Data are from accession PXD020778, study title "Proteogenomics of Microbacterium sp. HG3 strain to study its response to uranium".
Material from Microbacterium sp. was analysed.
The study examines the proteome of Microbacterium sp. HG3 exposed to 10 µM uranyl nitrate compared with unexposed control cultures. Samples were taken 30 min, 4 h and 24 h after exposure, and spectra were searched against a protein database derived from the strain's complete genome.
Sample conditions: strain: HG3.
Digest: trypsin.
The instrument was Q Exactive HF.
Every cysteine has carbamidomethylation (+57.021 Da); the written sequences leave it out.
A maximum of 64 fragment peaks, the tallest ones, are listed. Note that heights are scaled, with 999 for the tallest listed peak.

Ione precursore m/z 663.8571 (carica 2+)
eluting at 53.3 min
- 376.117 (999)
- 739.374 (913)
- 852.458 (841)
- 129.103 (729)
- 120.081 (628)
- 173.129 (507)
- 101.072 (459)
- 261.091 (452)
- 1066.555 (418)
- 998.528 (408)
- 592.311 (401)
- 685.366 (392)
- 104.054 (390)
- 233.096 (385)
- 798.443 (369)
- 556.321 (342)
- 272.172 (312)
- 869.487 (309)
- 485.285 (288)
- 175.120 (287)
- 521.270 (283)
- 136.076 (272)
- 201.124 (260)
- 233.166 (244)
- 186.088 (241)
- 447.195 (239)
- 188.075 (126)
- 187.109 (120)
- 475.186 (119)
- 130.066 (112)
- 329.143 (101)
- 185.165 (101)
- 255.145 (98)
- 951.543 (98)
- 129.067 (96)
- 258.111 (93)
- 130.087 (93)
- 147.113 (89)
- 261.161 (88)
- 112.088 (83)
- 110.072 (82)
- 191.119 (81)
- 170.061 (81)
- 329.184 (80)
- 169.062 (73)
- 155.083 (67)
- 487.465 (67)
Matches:
#1 SLQEALEAGGVPR (very strong)
Mods: none | Theoretical neutral mass: 1325.6939 Da | Matched intensity: 40% | Cleavages seen: 9 of 12 | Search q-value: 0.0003 | Observed mass: 1325.700 Da | Order not fixed by the main ion series: S1-L2, G9-V11
Peak assignments: 175.120 is y1+; 272.172 is y2+; 485.285 is y5+; 556.321 is y6+; 685.366 is y7+; 798.443 is y8+; 869.487 is y9+; 998.528 is y10+; 201.124 is b2+; 329.184 is b3+; 255.145 is y2-NH3+; 852.458 is y9-NH3+; 173.129 is a2+; 186.088 is internal-AGG; 258.111 is internal-EAG; 101.072 is imm Q; 112.088 is imm R-NH3
Apparently also in the isolation window: MEDVIFAGTSTR, 2+, precursor 663.82. Ions: 261.091 is b2+; 376.117 is b3+; 475.186 is b4+; 521.270 is y5+; 592.311 is y6+; 739.374 is y7+; 1066.555 is y10+